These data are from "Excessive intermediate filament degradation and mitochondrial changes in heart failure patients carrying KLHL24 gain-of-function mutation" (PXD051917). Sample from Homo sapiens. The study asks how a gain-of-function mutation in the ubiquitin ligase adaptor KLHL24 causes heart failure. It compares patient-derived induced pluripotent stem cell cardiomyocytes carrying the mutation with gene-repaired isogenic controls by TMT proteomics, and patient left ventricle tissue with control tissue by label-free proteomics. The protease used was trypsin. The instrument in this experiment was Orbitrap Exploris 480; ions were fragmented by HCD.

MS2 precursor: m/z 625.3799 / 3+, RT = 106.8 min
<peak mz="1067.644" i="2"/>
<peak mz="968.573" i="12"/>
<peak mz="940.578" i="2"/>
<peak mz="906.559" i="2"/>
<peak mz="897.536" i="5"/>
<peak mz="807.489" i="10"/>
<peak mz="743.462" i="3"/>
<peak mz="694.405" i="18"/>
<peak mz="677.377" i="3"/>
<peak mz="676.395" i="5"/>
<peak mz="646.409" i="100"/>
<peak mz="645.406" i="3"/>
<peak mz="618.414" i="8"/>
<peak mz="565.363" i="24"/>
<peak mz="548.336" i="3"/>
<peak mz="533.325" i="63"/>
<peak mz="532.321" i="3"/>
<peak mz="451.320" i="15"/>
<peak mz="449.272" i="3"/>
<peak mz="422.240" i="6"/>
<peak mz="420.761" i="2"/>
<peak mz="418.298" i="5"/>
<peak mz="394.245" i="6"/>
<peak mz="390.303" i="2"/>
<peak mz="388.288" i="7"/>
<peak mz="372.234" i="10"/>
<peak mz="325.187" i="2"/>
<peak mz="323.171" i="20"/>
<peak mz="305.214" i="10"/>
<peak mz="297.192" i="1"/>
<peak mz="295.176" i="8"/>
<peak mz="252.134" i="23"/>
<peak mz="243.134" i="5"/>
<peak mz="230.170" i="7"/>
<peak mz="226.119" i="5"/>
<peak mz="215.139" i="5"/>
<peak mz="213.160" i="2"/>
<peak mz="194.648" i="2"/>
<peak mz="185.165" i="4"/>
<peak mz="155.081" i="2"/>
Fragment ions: 451.320 [y1 +K(+304.21)], 565.363 [y2 +N], 694.405 [y3 +E], 807.489 [y4 +L], 906.559 [y5 +V], 418.298 [b1 +(+304.21)-I], 533.325 [b2 +D], 646.409 [b3 +I], 743.462 [b4 +P], 897.536 [b6 +PG], 968.573 [b7 +A], 1067.644 [b8 +V], 548.336 [y2-NH3], 676.395 [y3-H2O], 677.377 [y3-NH3], 390.303 [a1], 618.414 [a3], 940.578 [a7], 155.081 [PG internal], 185.165 [VL-CO internal], 213.160 [VL internal], 215.139 [LE-CO internal], 226.119 [PGA internal], 243.134 [LE internal], 252.134 [PPG internal], 323.171 [PPGA internal], 325.187 [PGAV internal], 422.240 [PPGAV internal], 305.214 [intact tag]
Call: (+304.21)-IDIPPGAVLENK(+304.21) (prob. 99%)
Modifications: a TMTpro tag on the N-terminus and a TMTpro tag on K12 | Molecular formula: C73[13C]14H146N16[15N]4O24 | Theoretical neutral mass: 1873.1170 Da | Share of listed intensity explained: 87% | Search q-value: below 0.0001 | Taxon: Homo sapiens | Residues whose order the peaks leave open: P5-G6